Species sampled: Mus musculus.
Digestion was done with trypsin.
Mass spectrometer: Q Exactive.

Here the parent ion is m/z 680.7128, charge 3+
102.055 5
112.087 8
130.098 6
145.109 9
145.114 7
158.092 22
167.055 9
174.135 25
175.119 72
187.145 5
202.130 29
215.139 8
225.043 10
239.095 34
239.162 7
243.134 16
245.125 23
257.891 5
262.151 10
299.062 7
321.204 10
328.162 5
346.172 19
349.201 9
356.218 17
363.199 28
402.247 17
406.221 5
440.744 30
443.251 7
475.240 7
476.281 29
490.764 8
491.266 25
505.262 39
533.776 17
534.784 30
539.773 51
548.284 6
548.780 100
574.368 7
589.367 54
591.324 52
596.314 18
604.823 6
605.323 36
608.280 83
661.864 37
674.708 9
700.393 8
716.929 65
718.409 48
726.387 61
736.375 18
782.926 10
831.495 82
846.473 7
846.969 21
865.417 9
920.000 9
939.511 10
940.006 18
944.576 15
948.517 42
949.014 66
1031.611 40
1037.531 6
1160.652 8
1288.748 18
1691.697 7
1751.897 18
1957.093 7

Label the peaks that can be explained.
  175.119 y1
  262.151 y2
  363.199 y3
  476.281 y4
  589.367 y5
  718.409 y6
  831.495 y7
  944.576 y8
  1031.611 y9
  1160.652 y10
  716.929 y11(2+)
  846.473 y14(2+)
  920.000 y15(2+)
  202.130 b1
  349.201 b2
  406.221 b3
  608.280 b5
  440.744 b6(2+)
  505.262 b7(2+)
  548.780 b8(2+)
  605.323 b9(2+)
  661.864 b10(2+)
  726.387 b11(2+)
  782.926 b12(2+)
  158.092 y1-17
  245.125 y2-17
  346.172 y3-17
  700.393 y6-18
  475.240 b4-18
  539.773 b8-18(2+)
  596.314 b9-18(2+)
  174.135 a1
  321.204 a2
  674.708 p-18(3+)
  187.145 IT-28 internal
  215.139 IT internal
  243.134 LE internal
  356.218 ILE internal
  402.247 K[iTRAQ4plex]E internal
  443.251 ESIL internal
  102.055 immonium E
  112.087 immonium R-17
  145.109 intact tag

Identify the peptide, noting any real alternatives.
1. [iTRAQ4plex]-GFGSDK[iTRAQ4plex]ESILELITSR - 0.99

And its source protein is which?
Annexin A6 (Anxa6, P14824), residues 35 to 50; it is shared, with other genes numbering 1.

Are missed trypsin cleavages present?
Yes: after K6 (1 in all).